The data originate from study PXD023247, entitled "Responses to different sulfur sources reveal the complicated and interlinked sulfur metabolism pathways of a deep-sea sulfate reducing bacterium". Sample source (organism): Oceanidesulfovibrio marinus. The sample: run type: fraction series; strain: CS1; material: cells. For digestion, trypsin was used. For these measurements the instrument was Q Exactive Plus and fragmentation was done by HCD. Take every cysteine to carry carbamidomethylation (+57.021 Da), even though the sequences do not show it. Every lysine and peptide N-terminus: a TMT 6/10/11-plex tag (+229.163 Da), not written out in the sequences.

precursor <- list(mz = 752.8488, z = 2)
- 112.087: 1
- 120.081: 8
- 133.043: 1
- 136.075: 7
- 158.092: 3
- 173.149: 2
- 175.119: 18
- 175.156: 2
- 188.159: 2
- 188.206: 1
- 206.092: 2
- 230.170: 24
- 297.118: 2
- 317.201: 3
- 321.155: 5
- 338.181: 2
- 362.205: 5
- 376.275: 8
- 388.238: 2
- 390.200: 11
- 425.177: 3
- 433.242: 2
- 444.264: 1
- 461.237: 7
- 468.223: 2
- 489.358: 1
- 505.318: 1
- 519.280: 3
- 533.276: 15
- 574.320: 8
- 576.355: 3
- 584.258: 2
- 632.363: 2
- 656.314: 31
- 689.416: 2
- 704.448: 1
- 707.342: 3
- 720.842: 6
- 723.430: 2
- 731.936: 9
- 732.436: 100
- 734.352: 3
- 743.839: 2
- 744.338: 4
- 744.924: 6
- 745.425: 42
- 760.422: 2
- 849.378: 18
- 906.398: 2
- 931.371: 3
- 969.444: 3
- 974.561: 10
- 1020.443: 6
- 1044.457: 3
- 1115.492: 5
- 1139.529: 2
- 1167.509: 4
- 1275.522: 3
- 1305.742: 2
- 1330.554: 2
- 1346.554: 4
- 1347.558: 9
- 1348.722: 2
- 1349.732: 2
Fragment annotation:
656.314,y5
230.170,cleaved tag
175.119,y1
849.378,b5
390.200,b1
574.320,b3
120.081,imm. F
461.237,b2
136.075,imm. Y
1020.443,b7
362.205,a1
321.155,y2-17
1115.492,y9
744.338,precursor-17^2
1167.509,b8
931.371,y7
734.352,b4
158.092,y1-17
1044.457,y8
433.242,a2
468.223,y3-17
338.181,y2
743.839,precursor-18^2
906.398,b6
133.043,imm. C(cam)
112.087,imm. R-17
Plausible peptides:
- CALCDGNFYR 0.99
PTMs: only the fixed ones
Chemical formula: C61[13C]4H98N17[15N]O19S2
Calculated monoisotopic mass: 1503.6802 Da
Error: +1.9 ppm
Cleavages seen: 9 of 9
Source protein: Thioredoxin reductase (trxB, A0A6P1ZID3)
Protein positions: 133-142
Measured neutral mass: 1503.683 Da
Residues the ladder does not order: none